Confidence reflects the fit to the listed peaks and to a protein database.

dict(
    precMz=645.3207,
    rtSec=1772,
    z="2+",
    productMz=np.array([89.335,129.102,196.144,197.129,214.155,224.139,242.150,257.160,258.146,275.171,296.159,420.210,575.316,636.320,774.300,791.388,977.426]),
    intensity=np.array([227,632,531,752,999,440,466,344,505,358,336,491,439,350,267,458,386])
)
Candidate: QLAGESEGKDQK
Assignment confidence: high, 90%
Other candidates: none found
Mods: none; Molecular formula: C52H88N16O22; Precursor mass error: +0.7 ppm; Share of listed intensity explained: 67%; Observed mass: 1288.627 Da; Residues the ladder does not order: Q1-L2, A3-E5, S6-E7, G8-D10, Q11-K12
Assigned peaks:
y1-H2O 129.102
a2 214.155
b2-H2O 224.139
b2 242.150
y2-H2O 257.160
y2-NH3 258.146
y2 275.171
b3-NH3 296.159
y5 575.316
prec-H2O²⁺ 636.320
y7 791.388

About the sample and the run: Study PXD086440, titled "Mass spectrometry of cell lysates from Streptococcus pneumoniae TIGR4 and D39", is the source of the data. Species listed for the study: Streptococcus pneumoniae TIGR4 and Streptococcus pneumoniae D39. Peptides were produced with trypsin as the protease. The peptides were measured on Q Exactive HF.